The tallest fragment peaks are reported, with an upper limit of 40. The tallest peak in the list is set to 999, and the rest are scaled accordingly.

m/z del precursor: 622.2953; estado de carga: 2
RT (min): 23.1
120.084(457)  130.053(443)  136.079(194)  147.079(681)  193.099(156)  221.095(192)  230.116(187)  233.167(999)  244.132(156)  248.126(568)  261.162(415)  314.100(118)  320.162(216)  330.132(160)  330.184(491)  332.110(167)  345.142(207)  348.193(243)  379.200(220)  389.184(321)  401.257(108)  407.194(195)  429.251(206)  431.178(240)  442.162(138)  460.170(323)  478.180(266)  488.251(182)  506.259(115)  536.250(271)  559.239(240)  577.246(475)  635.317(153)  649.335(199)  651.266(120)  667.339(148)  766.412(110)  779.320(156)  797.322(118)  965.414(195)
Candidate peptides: {"FISVGYVDDTQ": 0.99}
Chemical formula: C56H82N12O20
Theoretical neutral mass: 1242.5768 Da
Precursor mass error: -0.6 ppm
Share of listed intensity explained: 74%
Backbone bonds with an ion: 7 of 10
Precursor neutral mass: 1242.576 Da
Interpreted peaks: 147.079 = y1 | 248.126 = y2 | 478.180 = y4 | 577.246 = y5 | 797.322 = y7 | 261.162 = b2 | 348.193 = b3 | 667.339 = b6 | 766.412 = b7 | 230.116 = y2-H2O | 345.142 = y3-H2O | 460.170 = y4-H2O | 559.239 = y5-H2O | 779.320 = y7-H2O | 965.414 = y9-H2O | 330.184 = b3-H2O | 429.251 = b4-H2O | 649.335 = b6-H2O | 233.167 = a2 | 193.099 = internal-GY-CO | 221.095 = internal-GY | 244.132 = internal-SVG | 314.100 = internal-DDT-H2O | 320.162 = internal-VGY | 330.132 = internal-VDD | 332.110 = internal-DDT | 407.194 = internal-SVGY | 431.178 = internal-VDDT

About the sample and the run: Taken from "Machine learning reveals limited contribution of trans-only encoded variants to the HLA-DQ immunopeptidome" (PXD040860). The sample originates from Homo sapiens. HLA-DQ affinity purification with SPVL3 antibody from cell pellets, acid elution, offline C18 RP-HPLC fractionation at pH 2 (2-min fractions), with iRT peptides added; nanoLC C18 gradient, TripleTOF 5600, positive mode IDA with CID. Conditions of this sample: run type: fraction series; strain: IHW09084; material: HLA-homozygous B lymphoblastoid cells; medium: RPMI with 15% fetal bovine serum and sodium pyruvate; extract: HLA-DQ-bound peptides (SPVL3 antibody affinity eluate); fraction: RP-HPLC fraction 21. Keep in mind that nobody digested this sample with a protease before measuring it. Instrument used: TripleTOF 5600.